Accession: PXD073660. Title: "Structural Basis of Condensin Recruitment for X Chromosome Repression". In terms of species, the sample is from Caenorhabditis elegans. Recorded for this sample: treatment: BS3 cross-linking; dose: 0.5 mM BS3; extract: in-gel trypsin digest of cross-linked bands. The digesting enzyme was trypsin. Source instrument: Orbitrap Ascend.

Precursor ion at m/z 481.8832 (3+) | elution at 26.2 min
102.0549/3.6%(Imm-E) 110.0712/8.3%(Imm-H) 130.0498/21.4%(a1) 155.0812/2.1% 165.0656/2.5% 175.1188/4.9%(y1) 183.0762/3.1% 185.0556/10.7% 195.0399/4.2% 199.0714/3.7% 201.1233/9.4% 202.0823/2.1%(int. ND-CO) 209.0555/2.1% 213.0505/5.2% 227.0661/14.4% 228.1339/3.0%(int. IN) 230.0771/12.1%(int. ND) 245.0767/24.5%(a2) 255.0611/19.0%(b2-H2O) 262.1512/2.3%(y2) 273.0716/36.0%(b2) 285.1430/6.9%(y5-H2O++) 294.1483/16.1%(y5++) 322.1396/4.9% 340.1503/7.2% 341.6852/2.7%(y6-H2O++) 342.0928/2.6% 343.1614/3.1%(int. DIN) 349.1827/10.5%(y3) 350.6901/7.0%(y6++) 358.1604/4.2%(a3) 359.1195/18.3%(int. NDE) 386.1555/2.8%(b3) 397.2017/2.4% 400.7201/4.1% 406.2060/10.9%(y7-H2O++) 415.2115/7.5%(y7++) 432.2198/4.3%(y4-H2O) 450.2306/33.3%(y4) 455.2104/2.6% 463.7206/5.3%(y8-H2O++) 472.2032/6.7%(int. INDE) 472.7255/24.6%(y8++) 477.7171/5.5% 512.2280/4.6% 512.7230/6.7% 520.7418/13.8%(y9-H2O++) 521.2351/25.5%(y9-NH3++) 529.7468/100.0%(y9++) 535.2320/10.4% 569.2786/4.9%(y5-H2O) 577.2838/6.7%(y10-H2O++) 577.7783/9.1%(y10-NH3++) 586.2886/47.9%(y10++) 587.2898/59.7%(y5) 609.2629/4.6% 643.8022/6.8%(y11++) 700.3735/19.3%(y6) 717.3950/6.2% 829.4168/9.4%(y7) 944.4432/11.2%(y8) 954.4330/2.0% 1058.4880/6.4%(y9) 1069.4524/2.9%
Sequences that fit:
  [Acetyl]-DDINDEIHTSSR - 0.85
Chemical formula: C57H90N18O26; Calculated mass: 1442.6274 Da; Precursor mass error: +0.3 ppm; Explained intensity: 83%; Species: Caenorhabditis elegans; Observed mass: 1442.628 Da; Order not fixed by the main ion series: none